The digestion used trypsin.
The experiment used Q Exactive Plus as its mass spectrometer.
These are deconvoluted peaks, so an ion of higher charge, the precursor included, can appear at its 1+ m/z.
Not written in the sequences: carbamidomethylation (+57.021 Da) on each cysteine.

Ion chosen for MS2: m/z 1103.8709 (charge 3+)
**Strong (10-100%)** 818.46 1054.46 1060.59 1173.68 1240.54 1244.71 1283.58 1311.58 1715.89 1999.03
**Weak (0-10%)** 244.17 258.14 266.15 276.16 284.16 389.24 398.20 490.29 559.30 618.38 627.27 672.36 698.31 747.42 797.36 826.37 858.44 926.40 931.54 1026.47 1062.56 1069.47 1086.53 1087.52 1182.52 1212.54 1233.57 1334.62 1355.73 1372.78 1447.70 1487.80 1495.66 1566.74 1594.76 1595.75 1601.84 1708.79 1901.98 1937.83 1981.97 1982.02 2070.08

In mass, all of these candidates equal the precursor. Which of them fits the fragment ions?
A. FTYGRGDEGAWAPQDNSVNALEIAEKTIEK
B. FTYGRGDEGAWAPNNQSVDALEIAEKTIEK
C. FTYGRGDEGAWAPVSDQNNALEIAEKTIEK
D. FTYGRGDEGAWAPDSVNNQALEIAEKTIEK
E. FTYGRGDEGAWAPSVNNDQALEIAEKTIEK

E, i.e. FTYGRGDEGAWAPSVNNDQALEIAEKTIEK. Matched b and y ion counts: 19 for A, 18 for B, 20 for C, 20 for D and 26 for E.

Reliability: high, 99%
Explained peaks:
258.14  y2-18
266.15  internal PSV-18
276.16  y2
284.16  internal PSV
389.24  y3
398.20  internal PSVN
490.29  y4
618.38  y5
627.27  internal PSVNND
747.42  y6
797.36  b7
818.46  y7
858.44  y15^2
926.40  b8
931.54  y8
1026.47  a10
1054.46  b10
1060.59  y9
1173.68  y10
1212.54  a11
1240.54  b11
1244.71  y11
1283.58  a12
1311.58  b12
1355.73  y12-17
1372.78  y12
1487.80  y13
1495.66  b14
1601.84  y14
1708.79  b16
1715.89  y15
1901.98  y17
1937.83  b18
1982.02  y18-17
1999.03  y18
2070.08  y19